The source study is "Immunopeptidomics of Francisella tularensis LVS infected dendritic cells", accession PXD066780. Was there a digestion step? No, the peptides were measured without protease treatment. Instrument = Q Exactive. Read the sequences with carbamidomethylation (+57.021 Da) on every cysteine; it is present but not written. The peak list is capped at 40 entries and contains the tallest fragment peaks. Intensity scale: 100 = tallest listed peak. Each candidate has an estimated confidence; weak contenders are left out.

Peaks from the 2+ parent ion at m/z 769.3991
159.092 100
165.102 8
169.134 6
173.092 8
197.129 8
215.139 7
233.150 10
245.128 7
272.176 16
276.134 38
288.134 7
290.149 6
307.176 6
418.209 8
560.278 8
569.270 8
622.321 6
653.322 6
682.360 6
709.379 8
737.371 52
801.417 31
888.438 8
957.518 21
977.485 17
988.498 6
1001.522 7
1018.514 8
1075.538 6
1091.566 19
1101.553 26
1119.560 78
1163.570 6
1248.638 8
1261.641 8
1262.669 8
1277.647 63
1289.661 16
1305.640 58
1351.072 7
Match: AAFQYRPPSTWLT, probability 90%
Mods: none | Theoretical neutral mass: 1536.7725 Da | Error: +7.2 ppm | Share of listed intensity explained: 79% | Source protein: Complement C3 (C3, Q2UVX4) | Protein's organism: Bos taurus | Observed mass: 1536.784 Da
Explained peaks: {"159.092": "Imm-W", "215.139": "y2-H2O+", "233.150": "y2+", "276.134": "int. FQ", "288.134": "int. TW", "290.149": "b3+", "418.209": "b4+", "560.278": "b10++", "569.270": "int. PPSTW", "653.322": "b11++", "682.360": "int. PPSTWL", "709.379": "a6+", "737.371": "b6+", "801.417": "y7+", "957.518": "y8+", "1018.514": "b9+", "1091.566": "a10+", "1101.553": "b10-H2O+", "1119.560": "b10+", "1248.638": "y10+", "1277.647": "a11+", "1305.640": "b11+"}